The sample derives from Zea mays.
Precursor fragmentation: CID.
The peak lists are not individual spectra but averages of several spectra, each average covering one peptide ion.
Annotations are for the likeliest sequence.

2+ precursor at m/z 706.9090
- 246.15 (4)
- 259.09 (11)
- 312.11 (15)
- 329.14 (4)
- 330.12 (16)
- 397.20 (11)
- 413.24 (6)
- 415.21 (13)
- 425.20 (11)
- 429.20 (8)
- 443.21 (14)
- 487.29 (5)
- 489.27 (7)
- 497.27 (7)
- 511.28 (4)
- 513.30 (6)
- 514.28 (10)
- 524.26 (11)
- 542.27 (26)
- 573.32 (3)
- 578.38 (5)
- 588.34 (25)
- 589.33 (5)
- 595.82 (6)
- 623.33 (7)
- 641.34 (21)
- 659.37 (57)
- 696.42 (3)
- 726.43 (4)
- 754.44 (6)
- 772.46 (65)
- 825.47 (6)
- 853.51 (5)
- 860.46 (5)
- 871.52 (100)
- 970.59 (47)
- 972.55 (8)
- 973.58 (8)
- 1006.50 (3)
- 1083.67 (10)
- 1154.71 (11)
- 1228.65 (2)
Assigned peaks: {"246.15": "y2", "259.09": "b2", "312.11": "b3-H2O", "330.12": "b3", "413.24": "internal-EALV", "415.21": "a4", "425.20": "b4-H2O", "443.21": "b4", "487.29": "y4", "514.28": "a5", "524.26": "b5-H2O", "542.27": "b5", "588.34": "y5", "589.33": "y5+i", "623.33": "b6-H2O", "641.34": "b6", "659.37": "y6", "726.43": "a7", "754.44": "b7", "772.46": "y7", "825.47": "b8", "853.51": "y8-H2O", "871.52": "y8", "970.59": "y9", "1083.67": "y10", "1154.71": "y11"}
Sequence: EEALVVLATQLAR 99%
Modifications: none | Backbone bonds with an ion: 9 of 12 | Residues the ladder does not order: Q10-L11, A12-R13